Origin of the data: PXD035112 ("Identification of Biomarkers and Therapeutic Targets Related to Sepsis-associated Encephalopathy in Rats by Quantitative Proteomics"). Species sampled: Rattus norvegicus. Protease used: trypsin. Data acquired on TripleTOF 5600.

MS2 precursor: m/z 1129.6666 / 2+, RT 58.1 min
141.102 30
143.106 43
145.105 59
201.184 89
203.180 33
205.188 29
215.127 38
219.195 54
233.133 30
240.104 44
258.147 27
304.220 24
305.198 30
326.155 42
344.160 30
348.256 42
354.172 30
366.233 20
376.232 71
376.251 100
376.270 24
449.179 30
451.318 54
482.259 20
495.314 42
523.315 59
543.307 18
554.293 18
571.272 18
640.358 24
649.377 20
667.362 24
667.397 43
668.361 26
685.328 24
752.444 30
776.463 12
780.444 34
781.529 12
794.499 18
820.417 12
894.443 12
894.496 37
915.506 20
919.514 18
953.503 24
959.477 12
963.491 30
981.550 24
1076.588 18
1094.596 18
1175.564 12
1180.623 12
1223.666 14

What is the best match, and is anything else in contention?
{"(+304.21)-AFSGLNSLEQLTLEK(+304.21)": 0.99}

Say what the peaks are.
451.318 → y1
794.499 → y4
376.251 → b1
523.315 → b2
667.362 → b4
780.444 → b5
894.496 → b6
981.550 → b7
1094.596 → b8
1223.666 → b9
1076.588 → b8-H2O
348.256 → a1
495.314 → a2
258.147 → int SGL

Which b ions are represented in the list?
b1, b2, b4, b5, b6, b7, b8 and b9.